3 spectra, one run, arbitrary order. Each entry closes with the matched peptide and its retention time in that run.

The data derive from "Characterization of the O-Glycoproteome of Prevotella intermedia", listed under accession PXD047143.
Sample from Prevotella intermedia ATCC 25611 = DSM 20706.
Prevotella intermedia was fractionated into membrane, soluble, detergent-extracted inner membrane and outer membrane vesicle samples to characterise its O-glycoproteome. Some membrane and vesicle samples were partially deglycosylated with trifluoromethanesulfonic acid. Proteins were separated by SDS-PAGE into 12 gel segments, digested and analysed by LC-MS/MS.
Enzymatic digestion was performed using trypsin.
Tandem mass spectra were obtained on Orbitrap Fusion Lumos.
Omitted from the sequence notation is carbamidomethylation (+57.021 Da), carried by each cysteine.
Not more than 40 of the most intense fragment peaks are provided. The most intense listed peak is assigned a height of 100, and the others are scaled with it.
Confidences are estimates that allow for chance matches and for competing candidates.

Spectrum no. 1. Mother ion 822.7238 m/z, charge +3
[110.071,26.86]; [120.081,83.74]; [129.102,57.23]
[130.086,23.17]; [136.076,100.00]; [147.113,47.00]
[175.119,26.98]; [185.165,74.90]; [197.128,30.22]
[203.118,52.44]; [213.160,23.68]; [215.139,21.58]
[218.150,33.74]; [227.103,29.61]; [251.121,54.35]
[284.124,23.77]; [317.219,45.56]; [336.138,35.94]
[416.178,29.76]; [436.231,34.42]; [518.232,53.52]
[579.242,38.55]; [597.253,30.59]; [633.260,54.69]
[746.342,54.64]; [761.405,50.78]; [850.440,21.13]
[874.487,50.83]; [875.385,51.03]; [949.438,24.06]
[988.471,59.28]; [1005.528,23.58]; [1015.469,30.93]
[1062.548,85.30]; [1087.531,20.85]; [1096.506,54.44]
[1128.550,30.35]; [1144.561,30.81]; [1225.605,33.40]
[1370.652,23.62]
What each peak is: 175.119 = y1 | 518.232 = y4 | 633.260 = y5 | 746.342 = y6 | 875.385 = y7 | 988.471 = y8 | 1087.531 = y9 | 1144.561 = y10 | 1370.652 = y12 | 436.231 = b4 | 949.438 = b9 | 1096.506 = b10 | 284.124 = internal PEG | 110.071 = Imm-H | 120.081 = Imm-F
First choice: LNHAPEATDFPEGVIELN[Deamidated]NNDR (highly likely)
Elution time: 41.4 minutes

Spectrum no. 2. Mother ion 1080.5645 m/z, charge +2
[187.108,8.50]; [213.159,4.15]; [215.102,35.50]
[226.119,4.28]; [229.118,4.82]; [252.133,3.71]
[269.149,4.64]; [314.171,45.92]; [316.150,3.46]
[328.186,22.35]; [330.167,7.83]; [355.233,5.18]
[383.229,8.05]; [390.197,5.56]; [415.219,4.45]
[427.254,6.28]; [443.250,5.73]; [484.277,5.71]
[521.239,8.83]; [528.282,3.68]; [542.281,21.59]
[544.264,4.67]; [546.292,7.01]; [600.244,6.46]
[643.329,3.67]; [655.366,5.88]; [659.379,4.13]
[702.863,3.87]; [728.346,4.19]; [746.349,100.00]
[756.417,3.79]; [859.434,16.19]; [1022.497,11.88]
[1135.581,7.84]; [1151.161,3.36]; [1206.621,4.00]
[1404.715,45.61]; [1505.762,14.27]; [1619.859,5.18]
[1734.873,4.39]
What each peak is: 390.197 = y4 | 521.239 = y5 | 746.349 = y7 | 859.434 = y8 | 1022.497 = y9 | 1135.581 = y10 | 1206.621 = y11 | 1404.715 = y13 | 702.863 = y13^2+ | 1505.762 = y14 | 215.102 = b2 | 314.171 = b3 | 427.254 = b4 | 542.281 = b5 | 655.366 = b6 | 756.417 = b7 | 316.150 = y3-NH3 | 728.346 = y7-H2O | 187.108 = a2 | 213.159 = internal VL | 226.119 = internal PQ | 229.118 = internal LD | 328.186 = internal VLD | 330.167 = internal DIT | 383.229 = internal PTAI | 443.250 = internal LDIT | 546.292 = internal PTAIY | 600.244 = internal PQMGGE | 659.379 = internal PTAIYL
First choice: DVVLDITPTAIYLPQMGGEK (almost certain)
Elution time: 56.9 minutes

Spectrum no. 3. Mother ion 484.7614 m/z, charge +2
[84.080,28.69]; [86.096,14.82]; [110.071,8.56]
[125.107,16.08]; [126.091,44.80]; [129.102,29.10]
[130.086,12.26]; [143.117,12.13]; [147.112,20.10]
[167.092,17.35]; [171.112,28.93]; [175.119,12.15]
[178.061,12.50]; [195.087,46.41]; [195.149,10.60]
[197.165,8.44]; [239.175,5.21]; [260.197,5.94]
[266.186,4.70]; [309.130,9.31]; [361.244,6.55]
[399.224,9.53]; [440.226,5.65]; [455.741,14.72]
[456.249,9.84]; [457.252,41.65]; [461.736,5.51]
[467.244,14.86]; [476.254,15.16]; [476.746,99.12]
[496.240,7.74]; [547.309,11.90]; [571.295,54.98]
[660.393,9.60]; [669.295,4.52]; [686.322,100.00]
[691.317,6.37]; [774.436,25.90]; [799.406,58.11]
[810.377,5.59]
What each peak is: 147.112 = y1 | 260.197 = y2 | 361.244 = y3 | 547.309 = y5 | 660.393 = y6 | 774.436 = y7 | 456.249 = y8^2+ | 195.087 = b2 | 309.130 = b3 | 129.102 = y1-H2O | 130.086 = y1-NH3 | 691.317 = b7-H2O | 167.092 = a2 | 84.080 = Imm-K-NH3 | 86.096 = Imm-L/I | 110.071 = Imm-H
First choice: GHNLGETLK (almost certain)
Elution time: 20.6 minutes